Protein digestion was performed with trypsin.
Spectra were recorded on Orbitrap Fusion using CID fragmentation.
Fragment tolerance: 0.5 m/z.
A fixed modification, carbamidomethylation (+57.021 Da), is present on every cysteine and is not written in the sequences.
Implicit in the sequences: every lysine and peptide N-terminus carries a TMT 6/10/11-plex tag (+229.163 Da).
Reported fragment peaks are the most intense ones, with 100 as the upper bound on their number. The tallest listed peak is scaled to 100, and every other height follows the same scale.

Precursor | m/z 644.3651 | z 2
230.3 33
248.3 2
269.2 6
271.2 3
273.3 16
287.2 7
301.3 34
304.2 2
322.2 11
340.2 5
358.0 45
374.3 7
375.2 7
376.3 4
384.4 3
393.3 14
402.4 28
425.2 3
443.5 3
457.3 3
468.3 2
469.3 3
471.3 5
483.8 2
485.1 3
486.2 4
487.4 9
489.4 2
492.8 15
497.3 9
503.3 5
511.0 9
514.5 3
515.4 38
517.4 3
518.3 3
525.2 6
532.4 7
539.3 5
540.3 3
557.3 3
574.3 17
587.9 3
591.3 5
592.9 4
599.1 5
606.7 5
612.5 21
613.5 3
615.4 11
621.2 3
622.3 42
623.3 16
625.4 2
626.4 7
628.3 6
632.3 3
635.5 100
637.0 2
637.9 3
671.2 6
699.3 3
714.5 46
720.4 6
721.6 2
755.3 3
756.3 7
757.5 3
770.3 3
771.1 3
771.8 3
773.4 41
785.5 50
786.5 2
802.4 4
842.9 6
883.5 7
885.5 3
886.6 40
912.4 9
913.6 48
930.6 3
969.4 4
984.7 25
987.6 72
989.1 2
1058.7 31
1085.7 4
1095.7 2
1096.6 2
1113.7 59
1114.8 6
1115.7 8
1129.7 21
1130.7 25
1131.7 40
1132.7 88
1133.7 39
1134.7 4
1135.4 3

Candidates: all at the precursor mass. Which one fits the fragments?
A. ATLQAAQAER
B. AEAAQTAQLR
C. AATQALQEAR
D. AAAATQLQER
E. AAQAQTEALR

ATLQAAQAER, candidate A. b and y ions that find a matching peak: 17 for A, 5 for B, 7 for C, 8 for D and 4 for E.

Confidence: confident
Ions assigned: 273.3 -> a(1); 287.2 -> y(2)-17; 301.3 -> b(1); 304.2 -> y(2); 374.3 -> a(2); 375.2 -> y(3); 384.4 -> b(2)-18; 402.4 -> b(2); 487.4 -> a(3); 497.3 -> b(3)-18; 503.3 -> y(4); 515.4 -> b(3); 574.3 -> y(5); 615.4 -> a(4); 625.4 -> b(4)-18; 626.4 -> b(4)-17; 635.5 -> parent-18^2+; 714.5 -> b(5); 773.4 -> y(7); 785.5 -> b(6); 786.5 -> b(6) M+1; 886.6 -> y(8); 913.6 -> b(7); 984.7 -> b(8); 987.6 -> y(9); 1085.7 -> a(9); 1095.7 -> b(9)-18; 1096.6 -> b(9)-17; 1113.7 -> b(9); 1114.8 -> b(9) M+1